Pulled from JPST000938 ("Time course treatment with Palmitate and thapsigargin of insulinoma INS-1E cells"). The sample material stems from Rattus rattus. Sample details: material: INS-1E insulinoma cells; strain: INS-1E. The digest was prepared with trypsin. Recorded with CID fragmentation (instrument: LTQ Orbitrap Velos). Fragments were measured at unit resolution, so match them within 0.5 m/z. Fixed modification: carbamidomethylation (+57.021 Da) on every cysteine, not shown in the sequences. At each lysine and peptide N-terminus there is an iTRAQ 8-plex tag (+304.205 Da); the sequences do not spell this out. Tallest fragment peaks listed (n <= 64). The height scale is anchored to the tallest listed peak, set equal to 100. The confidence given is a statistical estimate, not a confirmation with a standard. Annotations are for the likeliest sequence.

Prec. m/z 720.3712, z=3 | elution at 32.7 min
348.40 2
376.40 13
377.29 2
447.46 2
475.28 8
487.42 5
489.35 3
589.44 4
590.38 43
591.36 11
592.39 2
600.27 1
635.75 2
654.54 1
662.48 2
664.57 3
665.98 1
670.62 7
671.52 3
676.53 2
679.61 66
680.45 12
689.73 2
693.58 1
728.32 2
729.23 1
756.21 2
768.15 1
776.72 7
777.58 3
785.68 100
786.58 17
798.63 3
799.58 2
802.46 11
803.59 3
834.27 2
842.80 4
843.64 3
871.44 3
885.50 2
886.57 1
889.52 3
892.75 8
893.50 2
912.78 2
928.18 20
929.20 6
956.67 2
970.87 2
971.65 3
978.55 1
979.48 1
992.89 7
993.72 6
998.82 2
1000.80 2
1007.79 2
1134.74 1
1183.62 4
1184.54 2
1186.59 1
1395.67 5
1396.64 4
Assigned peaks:
- y4, 489.35
- y9 2+, 487.42
- y12 2+, 635.75
- y13 2+, 679.61
- y15 2+, 785.68
- y16 2+, 842.80
- y17 2+, 892.75
- b1, 376.40
- b2, 475.28
- b3, 590.38
- b5, 802.46
- b6, 889.52
- b9, 1186.59
- y8-NH3, 885.50
- b1 isotope, 377.29
- b3 isotope, 591.36
- b5 isotope, 803.59
- y8-NH3 isotope, 886.57
Leading candidate: AVDPDSPAEASGLRAQDR
Reliability: 99%
PTMs: only the fixed ones | Molecular formula: C82[13C]7H147N28[15N]O33 | Calculated monoisotopic mass: 2158.0921 Da | Intensity explained: 64% | Bonds covered: 7 of 17 | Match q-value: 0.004 | Measured neutral mass: 2158.092 Da